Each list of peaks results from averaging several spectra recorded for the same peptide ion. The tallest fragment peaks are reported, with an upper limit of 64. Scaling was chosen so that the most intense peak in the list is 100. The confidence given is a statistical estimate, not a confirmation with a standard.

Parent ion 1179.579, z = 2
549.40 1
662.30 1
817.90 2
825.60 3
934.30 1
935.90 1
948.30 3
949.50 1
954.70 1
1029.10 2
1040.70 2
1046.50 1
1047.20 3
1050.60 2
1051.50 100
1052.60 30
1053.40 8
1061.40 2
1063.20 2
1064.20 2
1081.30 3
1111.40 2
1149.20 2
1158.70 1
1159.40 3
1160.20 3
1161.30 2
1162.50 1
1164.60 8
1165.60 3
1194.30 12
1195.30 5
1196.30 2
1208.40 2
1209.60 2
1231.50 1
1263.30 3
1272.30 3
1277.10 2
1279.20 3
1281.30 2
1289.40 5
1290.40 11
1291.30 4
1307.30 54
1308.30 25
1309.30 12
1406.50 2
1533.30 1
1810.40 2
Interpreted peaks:
662.30 → y5
825.60 → y6
1051.50 → y8
1164.60 → y9
1406.50 → y11
1081.30 → b9
1194.30 → b10
1307.30 → b11
934.30 → b8-H2O
1063.20 → b9-H2O
1289.40 → b11-H2O
1290.40 → b11-NH3
1052.60 → y8 isotope
1165.60 → y9 isotope
1195.30 → b10 isotope
1291.30 → b11-NH3 isotope
1308.30 → b11 isotope
Best match: VFIMDNCEELIPEYLNFIR [almost certain]
Modified residues: none; Molecular formula: C108H164N24O31S2; Theoretical neutral mass: 2357.1436 Da; Matched intensity: 77%; Taxon: Rattus norvegicus

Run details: Organism: Rattus norvegicus. The peptide ions were fragmented by CID. Low-resolution MS/MS; allow 0.5 m/z on fragment masses.